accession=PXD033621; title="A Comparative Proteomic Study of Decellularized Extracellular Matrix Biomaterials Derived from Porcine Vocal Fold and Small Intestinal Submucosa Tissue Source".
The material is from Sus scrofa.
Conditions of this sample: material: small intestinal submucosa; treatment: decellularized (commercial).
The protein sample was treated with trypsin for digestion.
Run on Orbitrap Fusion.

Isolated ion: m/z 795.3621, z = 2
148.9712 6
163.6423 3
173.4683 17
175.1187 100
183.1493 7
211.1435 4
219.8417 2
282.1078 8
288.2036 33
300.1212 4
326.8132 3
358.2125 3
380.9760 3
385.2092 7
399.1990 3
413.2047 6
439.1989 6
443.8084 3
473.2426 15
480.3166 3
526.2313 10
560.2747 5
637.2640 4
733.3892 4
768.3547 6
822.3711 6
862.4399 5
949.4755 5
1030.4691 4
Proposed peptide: DSPLFDFIESC(triox)LR (confidence 90%)
Mods: trioxidation on C11
Intensity explained: 79%
Explained peaks:
- y1, 175.12
- int. PL-CO, 183.15
- int. PL, 211.14
- b3-H2O, 282.11
- y2, 288.20
- b3, 300.12
- int. PLF, 358.21
- a4, 385.21
- b4, 413.20
- y3, 439.20
- int. PLFD, 473.24
- y4, 526.23
- b5, 560.27
- y5-H2O, 637.26
- y6, 768.35
- b7, 822.37